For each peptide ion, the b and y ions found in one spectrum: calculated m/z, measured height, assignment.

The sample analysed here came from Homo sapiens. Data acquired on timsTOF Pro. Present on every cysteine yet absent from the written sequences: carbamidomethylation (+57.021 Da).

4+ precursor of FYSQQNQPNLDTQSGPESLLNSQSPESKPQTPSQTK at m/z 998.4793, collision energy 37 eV
(311.139, 714) (b(2))
(398.171, 385) (b(3))
(507.783, 999) (y(9)²⁺)
(560.304, 342) (y(5))
(654.288, 64) (b(5))
(661.352, 307) (y(6))
(664.346, 599) (y(12)²⁺)
(707.862, 442) (y(13)²⁺)
(768.331, 321) (b(6))
(815.408, 642) (y(15)²⁺)
(872.429, 606) (y(16)²⁺)
(886.463, 442) (y(8))
(896.390, 549) (b(7))
(928.971, 692) (y(17)²⁺)
(985.513, 328) (y(18)²⁺)
(993.442, 492) (b(8))
(1029.029, 364) (y(19)²⁺)
(1142.077, 592) (y(21)²⁺)
(1170.588, 492) (y(22)²⁺)
(1214.104, 628) (y(23)²⁺)
(1327.685, 200) (y(12))

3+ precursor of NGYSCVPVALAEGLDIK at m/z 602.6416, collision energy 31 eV
(260.197, 340) (y(2))
(335.135, 318) (b(3))
(488.308, 430) (y(4))
(545.329, 363) (y(5))
(563.329, 608) (y(11)²⁺)
(582.198, 636) (b(5))
(674.372, 698) (y(6))
(681.266, 999) (b(6))
(745.409, 580) (y(7))
(778.319, 363) (b(7))
(858.493, 815) (y(8))
(877.387, 301) (b(8))
(929.530, 564) (y(9))
(948.424, 447) (b(9))
(1028.599, 257) (y(10))
(1125.651, 324) (y(11))

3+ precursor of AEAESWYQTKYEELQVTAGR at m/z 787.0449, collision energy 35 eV
(401.167, 440) (b(4))
(404.225, 649) (y(4))
(503.294, 470) (y(5))
(631.352, 659) (y(6))
(674.278, 869) (b(6))
(744.436, 559) (y(7))
(864.891, 230) (b(14)²⁺)
(873.479, 619) (y(8))
(979.984, 729) (y(16)²⁺)
(1080.024, 999) (y(18)²⁺)

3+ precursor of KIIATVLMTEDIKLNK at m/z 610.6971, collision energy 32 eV
(374.240, 741) (y(3))
(426.307, 741) (b(4))
(486.302, 639) (b(9)²⁺)
(527.355, 628) (b(5))
(626.424, 855) (b(6))
(851.495, 886) (y(15)²⁺)
(859.488, 391) (y(7))
(960.536, 999) (y(8))
(1091.577, 979) (y(9))

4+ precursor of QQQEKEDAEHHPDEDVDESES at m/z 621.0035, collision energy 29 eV
(322.124, 593) (y(3))
(612.268, 593) (b(10)²⁺)
(729.324, 696) (b(12)²⁺)
(786.837, 999) (b(13)²⁺)
(908.872, 593) (b(15)²⁺)
(958.406, 554) (b(16)²⁺)
(1015.920, 490) (b(17)²⁺)
(1080.441, 232) (b(18)²⁺)

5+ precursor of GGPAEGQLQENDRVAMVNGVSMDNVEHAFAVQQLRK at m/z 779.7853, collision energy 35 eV
(212.103, 307) (b(3))
(283.140, 475) (b(4))
(412.183, 323) (b(5))
(416.298, 229) (y(3))
(421.764, 434) (y(7)²⁺)
(469.204, 209) (b(6))
(544.357, 262) (y(4))
(597.263, 438) (b(7))
(599.346, 422) (y(10)²⁺)
(663.867, 287) (y(11)²⁺)
(672.415, 454) (y(5))
(676.813, 348) (b(13)²⁺)
(710.347, 258) (b(8))
(713.402, 229) (y(12)²⁺)
(726.347, 348) (b(14)²⁺)
(761.866, 401) (b(15)²⁺)
(770.423, 295) (y(13)²⁺)
(771.484, 139) (y(6))
(827.386, 405) (b(16)²⁺)
(827.937, 397) (y(14)²⁺)
(838.405, 160) (b(9))
(842.521, 307) (y(7))
(876.920, 446) (b(17)²⁺)
(893.457, 262) (y(15)²⁺)
(936.973, 999) (y(16)²⁺)
(962.453, 201) (b(19)²⁺)
(986.507, 233) (y(17)²⁺)
(989.589, 426) (y(8))
(1011.987, 315) (b(20)²⁺)
(1015.018, 598) (y(18)²⁺)
(1055.503, 279) (b(21)²⁺)
(1060.626, 279) (y(9))
(1072.039, 282) (y(19)²⁺)
(1196.518, 237) (b(12))
(1197.685, 225) (y(10))
(1222.612, 192) (y(22)²⁺)
(1326.728, 250) (y(11))

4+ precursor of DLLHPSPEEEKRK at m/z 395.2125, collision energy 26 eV
(431.309, 669) (y(3))
(458.248, 879) (y(7)²⁺)
(501.764, 779) (y(8)²⁺)
(550.291, 849) (y(9)²⁺)
(560.352, 509) (y(4))
(618.820, 899) (y(10)²⁺)
(689.394, 919) (y(5))
(818.437, 999) (y(6))
(915.489, 639) (y(7))
(1002.521, 529) (y(8))
(1099.574, 430) (y(9))

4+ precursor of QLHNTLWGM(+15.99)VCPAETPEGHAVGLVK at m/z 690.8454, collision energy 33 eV
(379.209, 385) (b(3))
(416.287, 329) (y(4))
(475.746, 596) (b(8)²⁺)
(493.252, 292) (b(4))
(503.788, 472) (y(10)²⁺)
(515.355, 124) (y(5))
(549.263, 856) (b(9)²⁺)
(554.311, 682) (y(11)²⁺)
(586.392, 484) (y(6))
(594.299, 521) (b(5))
(618.833, 515) (y(12)²⁺)
(654.351, 509) (y(13)²⁺)
(702.878, 999) (y(14)²⁺)
(707.383, 739) (b(6))
(723.451, 230) (y(7))
(780.473, 447) (y(8))
(782.893, 248) (y(15)²⁺)
(832.427, 490) (y(16)²⁺)
(893.463, 366) (b(7))
(905.945, 279) (y(17)²⁺)
(909.515, 180) (y(9))
(934.456, 502) (y(18)²⁺)
(950.484, 527) (b(8))
(1006.568, 639) (y(10))
(1097.520, 329) (b(9))
(1107.616, 174) (y(11))
(1236.658, 298) (y(12))

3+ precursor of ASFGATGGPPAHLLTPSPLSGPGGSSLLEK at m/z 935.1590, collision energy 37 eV
(276.155, 345) (y(2))
(363.166, 599) (b(4))
(434.203, 412) (b(5))
(444.245, 533) (y(9)²⁺)
(516.272, 769) (y(11)²⁺)
(535.251, 999) (b(6))
(582.793, 375) (b(13)²⁺)
(621.340, 848) (y(13)²⁺)
(649.294, 339) (b(8))
(664.856, 854) (y(14)²⁺)
(676.388, 321) (y(6))
(689.859, 981) (b(15)²⁺)
(713.383, 490) (y(15)²⁺)
(746.347, 484) (b(9))
(763.907, 369) (y(16)²⁺)
(781.902, 279) (b(17)²⁺)
(790.430, 236) (y(8))
(886.970, 454) (b(19)²⁺)
(887.483, 194) (y(9))
(930.486, 581) (b(20)²⁺)
(944.505, 418) (y(10))
(945.520, 533) (y(19)²⁺)
(958.997, 303) (b(21)²⁺)
(1031.537, 224) (y(11))
(1051.496, 236) (b(12))
(1078.092, 400) (y(22)²⁺)
(1106.602, 490) (y(23)²⁺)
(1135.113, 381) (y(24)²⁺)
(1164.580, 279) (b(13))
(1185.637, 666) (y(25)²⁺)
(1241.674, 145) (y(13))
(1277.664, 297) (b(14))
(1378.711, 206) (b(15))
(1425.758, 430) (y(15))

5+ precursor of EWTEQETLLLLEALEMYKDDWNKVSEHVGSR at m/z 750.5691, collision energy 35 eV
(262.151, 231) (y(2))
(546.219, 658) (b(4))
(555.300, 646) (y(5))
(674.278, 524) (b(5))
(771.374, 975) (y(7))
(803.321, 341) (b(6))
(828.908, 634) (y(14)²⁺)
(904.368, 451) (b(7))
(910.440, 999) (y(15)²⁺)
(1130.536, 755) (b(9))
(1132.542, 463) (y(19)²⁺)

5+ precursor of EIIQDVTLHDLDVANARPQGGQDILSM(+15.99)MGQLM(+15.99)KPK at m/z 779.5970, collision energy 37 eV
(243.134, 682) (b(2))
(244.166, 826) (y(2))
(356.218, 461) (b(3))
(372.261, 663) (y(3))
(409.234, 989) (y(7)²⁺)
(519.296, 596) (y(4))
(548.272, 999) (y(9)²⁺)
(591.788, 749) (y(10)²⁺)
(599.304, 922) (b(5))
(632.380, 826) (y(5))
(698.372, 970) (b(6))
(760.439, 836) (y(6))
(817.460, 653) (y(7))
(854.925, 615) (y(15)²⁺)
(948.501, 932) (y(8))
(1001.024, 663) (b(18)²⁺)
(1095.536, 797) (y(9))
(1182.568, 624) (y(10))
(1295.652, 269) (y(11))
(1300.159, 538) (b(24)²⁺)

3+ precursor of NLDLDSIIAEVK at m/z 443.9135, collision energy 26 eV
(246.181, 728) (y(2))
(343.161, 658) (b(3))
(375.224, 451) (y(3))
(446.261, 825) (y(4))
(456.245, 509) (b(4))
(559.345, 999) (y(5))
(571.272, 754) (b(5))

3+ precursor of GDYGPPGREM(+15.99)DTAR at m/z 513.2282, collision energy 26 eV
(336.119, 430) (b(3))
(347.204, 469) (y(3))
(393.140, 536) (b(4))
(476.219, 524) (y(8)²⁺)
(524.746, 486) (y(9)²⁺)
(573.272, 999) (y(10)²⁺)
(601.783, 922) (y(11)²⁺)
(683.314, 177) (y(12)²⁺)

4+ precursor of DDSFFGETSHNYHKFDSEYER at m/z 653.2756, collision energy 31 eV
(231.061, 999) (b(2))
(318.093, 729) (b(3))
(683.299, 540) (y(5))
(798.326, 776) (y(6))
(945.395, 306) (y(7))
(971.422, 646) (y(15)²⁺)
(999.932, 787) (y(16)²⁺)